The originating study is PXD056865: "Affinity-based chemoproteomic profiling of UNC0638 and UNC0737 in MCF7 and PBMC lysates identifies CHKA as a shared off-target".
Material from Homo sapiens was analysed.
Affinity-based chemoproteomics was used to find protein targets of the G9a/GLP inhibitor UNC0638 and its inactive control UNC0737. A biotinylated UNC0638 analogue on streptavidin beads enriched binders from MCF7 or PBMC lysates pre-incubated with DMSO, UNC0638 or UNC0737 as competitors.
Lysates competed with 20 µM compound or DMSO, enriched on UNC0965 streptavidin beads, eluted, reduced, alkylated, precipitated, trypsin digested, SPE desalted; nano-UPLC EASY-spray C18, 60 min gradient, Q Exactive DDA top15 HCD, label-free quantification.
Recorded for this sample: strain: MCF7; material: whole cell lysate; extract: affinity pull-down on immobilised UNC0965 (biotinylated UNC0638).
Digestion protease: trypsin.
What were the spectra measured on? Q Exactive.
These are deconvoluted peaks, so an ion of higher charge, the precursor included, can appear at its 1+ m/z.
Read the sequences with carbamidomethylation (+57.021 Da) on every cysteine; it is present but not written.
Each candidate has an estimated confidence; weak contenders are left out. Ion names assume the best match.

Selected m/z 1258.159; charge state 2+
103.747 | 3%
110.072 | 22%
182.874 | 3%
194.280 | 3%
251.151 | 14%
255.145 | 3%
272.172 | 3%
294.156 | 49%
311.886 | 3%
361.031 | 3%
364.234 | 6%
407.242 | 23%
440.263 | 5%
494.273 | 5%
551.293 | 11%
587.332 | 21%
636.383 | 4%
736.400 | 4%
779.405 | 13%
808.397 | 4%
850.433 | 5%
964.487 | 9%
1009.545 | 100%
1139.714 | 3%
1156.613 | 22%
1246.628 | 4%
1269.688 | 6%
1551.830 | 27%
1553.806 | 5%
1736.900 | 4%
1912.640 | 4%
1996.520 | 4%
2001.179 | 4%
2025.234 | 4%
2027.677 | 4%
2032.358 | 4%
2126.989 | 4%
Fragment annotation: y(2) = 272.172, y(4) = 440.263, y(5) = 587.332, y(9) = 1009.545, y(10) = 1156.613, y(11) = 1269.688, y(14) = 1551.830, y(16) = 1736.900, b(2) = 294.156, b(3) = 407.242, b(4) = 494.273, b(5) = 551.293, b(7) = 779.405, b(8) = 850.433, b(9) = 964.487, b(12) = 1246.628, y(2)-NH3 = 255.145, int HL = 251.151, imm. H = 110.072
First choice: [Carbamyl]-LHLSGIDANPNALFPPVEFPAPR
Match probability: 85%
Mods: carbamylation on the N-terminus; Calculated mass: 2514.3019 Da; Cleavages seen: 13 of 22; Source protein: Fatty acid synthase (FASN, P49327); Residues: 803-825; Organism: Homo sapiens